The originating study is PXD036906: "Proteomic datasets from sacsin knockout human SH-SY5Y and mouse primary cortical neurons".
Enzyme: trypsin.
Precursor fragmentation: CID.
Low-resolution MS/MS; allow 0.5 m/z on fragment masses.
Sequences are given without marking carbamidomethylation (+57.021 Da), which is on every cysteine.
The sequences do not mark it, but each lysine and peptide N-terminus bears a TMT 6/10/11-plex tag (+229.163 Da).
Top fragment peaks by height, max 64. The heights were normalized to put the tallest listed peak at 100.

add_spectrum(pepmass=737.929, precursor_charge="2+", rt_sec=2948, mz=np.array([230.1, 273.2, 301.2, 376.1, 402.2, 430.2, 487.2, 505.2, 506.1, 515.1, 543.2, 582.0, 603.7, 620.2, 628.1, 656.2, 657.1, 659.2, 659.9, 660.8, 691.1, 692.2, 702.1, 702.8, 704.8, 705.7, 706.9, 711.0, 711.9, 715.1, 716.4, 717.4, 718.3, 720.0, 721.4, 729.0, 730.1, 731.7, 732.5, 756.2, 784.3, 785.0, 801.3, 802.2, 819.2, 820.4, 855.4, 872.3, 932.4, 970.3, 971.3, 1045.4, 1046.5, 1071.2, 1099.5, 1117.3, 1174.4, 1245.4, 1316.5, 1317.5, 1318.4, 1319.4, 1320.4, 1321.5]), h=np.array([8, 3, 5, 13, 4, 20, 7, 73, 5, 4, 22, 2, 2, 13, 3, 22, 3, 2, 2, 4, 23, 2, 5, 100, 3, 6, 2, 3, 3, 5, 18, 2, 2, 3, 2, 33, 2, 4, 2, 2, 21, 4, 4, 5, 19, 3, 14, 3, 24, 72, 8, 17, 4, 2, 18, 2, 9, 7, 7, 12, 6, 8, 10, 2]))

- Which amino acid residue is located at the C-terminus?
  Lysine [K].

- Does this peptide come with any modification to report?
  None.

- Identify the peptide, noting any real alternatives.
  AELLQADEK (0.99)

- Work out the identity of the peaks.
  y2	505.2
b7	970.3
precursor-H2O(2+)	729.0
y6	932.4
y4	691.1
b4	656.2
b3	543.2
b5	784.3
b2	430.2
y5	819.2
b8	1099.5
y7	1045.4
b6	855.4
y3	620.2
y1	376.1
y8	1174.4
b7 13C	971.3
y2-H2O	487.2
y2 13C	506.1
y5-NH3	802.2
a3	515.1
y5-H2O	801.3
y7 13C	1046.5
a2	402.2
a1	273.2
y5 13C	820.4
b4 13C	657.1
y4 13C	692.2

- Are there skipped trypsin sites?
  There are none.

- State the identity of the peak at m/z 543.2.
  Identity of m/z 543.2: b3 - the first 3 residues (AEL), charge 1+.